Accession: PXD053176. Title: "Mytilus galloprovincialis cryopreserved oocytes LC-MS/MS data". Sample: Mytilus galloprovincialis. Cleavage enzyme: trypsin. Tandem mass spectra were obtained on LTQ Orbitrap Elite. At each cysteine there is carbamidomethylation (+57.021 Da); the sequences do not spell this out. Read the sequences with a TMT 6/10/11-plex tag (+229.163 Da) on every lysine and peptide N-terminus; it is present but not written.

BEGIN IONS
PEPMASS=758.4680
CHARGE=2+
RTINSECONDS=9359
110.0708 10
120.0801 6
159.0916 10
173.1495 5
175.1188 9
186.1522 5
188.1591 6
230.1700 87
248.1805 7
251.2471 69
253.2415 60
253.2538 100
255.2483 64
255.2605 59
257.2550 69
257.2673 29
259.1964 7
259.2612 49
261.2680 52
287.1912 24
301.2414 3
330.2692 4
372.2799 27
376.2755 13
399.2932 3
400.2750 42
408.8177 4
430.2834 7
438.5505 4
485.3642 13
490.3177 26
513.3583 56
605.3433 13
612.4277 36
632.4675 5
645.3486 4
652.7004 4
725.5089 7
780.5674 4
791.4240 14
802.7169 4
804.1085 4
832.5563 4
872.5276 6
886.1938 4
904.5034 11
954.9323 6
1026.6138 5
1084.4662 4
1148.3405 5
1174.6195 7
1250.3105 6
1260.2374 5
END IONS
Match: GLIVLWDNK
Match confidence: 99%
PTMs: only the fixed ones; Precursor error: -0.8 ppm; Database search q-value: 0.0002; Neutral mass: 1514.921 Da
Labelled peaks: 376.2755 y1 +K | 490.3177 y2 +N | 605.3433 y3 +D | 791.4240 y4 +W | 904.5034 y5 +L | 287.1912 b1 +G | 400.2750 b2 +L | 513.3583 b3 +I | 612.4277 b4 +V | 725.5089 b5 +L | 1026.6138 b7 +WD | 259.1964 a1 | 372.2799 a2 | 485.3642 a3 | 159.0916 Imm-W | 230.1700 intact tag